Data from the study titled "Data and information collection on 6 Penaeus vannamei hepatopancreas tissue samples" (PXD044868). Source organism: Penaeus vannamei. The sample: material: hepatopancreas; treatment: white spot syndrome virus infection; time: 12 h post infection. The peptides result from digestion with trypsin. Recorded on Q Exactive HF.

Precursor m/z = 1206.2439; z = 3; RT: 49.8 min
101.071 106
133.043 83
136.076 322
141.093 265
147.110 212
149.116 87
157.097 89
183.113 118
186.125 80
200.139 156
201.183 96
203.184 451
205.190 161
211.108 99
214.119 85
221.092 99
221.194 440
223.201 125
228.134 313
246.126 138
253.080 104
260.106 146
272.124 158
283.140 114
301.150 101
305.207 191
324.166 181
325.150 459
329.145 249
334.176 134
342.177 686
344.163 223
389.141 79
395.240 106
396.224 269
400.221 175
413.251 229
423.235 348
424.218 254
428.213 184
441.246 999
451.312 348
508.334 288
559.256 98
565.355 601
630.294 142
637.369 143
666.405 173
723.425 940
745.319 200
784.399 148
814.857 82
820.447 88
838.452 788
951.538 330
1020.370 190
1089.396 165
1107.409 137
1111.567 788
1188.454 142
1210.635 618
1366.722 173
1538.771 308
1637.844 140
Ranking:
#1 QVNVPVM[+15.9949]TNADC[+57.0215]DSVYGIVGDGVVC[+57.0215]IDGTGGK[+304.2054] (probable, 95%)
#2 QVNVP[+15.9949]VMTNADC[+57.0215]DSVYGIVGDGVVC[+57.0215]IDGTGGK[+304.2054] (outside chance, 5%)
The peaks do not settle the modification site.
Calculated mass: 3615.7162 Da; Bonds covered: 17 of 31; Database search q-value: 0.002; From protein: Chymotrypsin BI (Q00871); Species: Penaeus vannamei; Order not shown by the fragments: Q1-V2, P5-V6, T8-I18, G20-D21, G22-V23
Peak assignments under the best match: 101.071 [a1], 133.043 [imm C(cam)], 136.076 [imm Y], 157.097 [internal VG], 186.125 [internal VN-CO], 200.139 [a2], 211.108 [b2-NH3], 214.119 [internal VN], 221.092 [internal YG], 228.134 [b2], 260.106 [internal VC[+57.0215]], 272.124 [internal VGD], 324.166 [b3-H2O], 325.150 [b3-NH3], 329.145 [internal VGDG], 334.176 [internal YGI], 342.177 [b3], 344.163 [internal PVM[+15.9949]], 413.251 [a4], 423.235 [b4-H2O], 424.218 [b4-NH3], 441.246 [b4], 451.312 [y1], 508.334 [y2], 559.256 [internal PVM[+15.9949]TN], 565.355 [y3], 637.369 [b6], 666.405 [y4], 723.425 [y5], 784.399 [b7], 820.447 [y6-H2O], 838.452 [y6], 951.538 [y7], 1111.567 [y8], 1210.635 [y9], 1366.722 [y11], 1538.771 [y13], 1637.844 [y14]